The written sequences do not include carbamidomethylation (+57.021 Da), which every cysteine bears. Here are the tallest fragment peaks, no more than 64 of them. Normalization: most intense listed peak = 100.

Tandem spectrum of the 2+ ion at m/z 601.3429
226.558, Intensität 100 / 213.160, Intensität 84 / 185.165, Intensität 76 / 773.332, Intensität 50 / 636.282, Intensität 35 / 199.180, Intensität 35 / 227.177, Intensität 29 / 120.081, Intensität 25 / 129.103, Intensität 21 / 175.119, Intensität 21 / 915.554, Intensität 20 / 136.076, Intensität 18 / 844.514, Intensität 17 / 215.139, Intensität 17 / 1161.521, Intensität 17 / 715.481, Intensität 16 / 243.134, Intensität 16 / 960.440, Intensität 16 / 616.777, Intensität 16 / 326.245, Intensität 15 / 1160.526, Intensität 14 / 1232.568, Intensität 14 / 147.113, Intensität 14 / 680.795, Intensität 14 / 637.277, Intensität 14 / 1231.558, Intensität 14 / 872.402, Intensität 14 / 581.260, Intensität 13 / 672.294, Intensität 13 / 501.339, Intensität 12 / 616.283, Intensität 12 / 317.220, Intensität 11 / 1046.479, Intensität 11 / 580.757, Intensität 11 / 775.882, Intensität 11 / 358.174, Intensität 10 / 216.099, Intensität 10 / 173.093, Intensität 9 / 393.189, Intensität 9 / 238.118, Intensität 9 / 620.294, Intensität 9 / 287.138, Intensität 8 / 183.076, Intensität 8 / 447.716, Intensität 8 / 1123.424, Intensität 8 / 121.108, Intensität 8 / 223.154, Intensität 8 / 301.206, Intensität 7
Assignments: y(1)-H2O 129.10; y(1) 147.11; b(3) 287.14; y(3) 317.22; b(4) 358.17; y(5) 501.34; y(7) 715.48; y(8) 844.51; y(9) 915.55
Ranked matches:
  ASQAETLALAVK	0.90
Elemental formula: C52H92N14O18; Error: -0.1 ppm; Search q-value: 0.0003; From protein: 2-isopropylmalate synthase (FOMPIDRAFT_1025911, S8F006); Residues: 144-155; Neutral mass: 1200.671 Da; Order taken from the database: A1-Q3, T6-L7, A8-L9, A10-V11

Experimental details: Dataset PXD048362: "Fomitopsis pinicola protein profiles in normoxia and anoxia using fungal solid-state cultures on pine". In terms of species, the sample is from Fomitopsis pinicola. Protease used: trypsin. Which instrument? Orbitrap Exploris 480.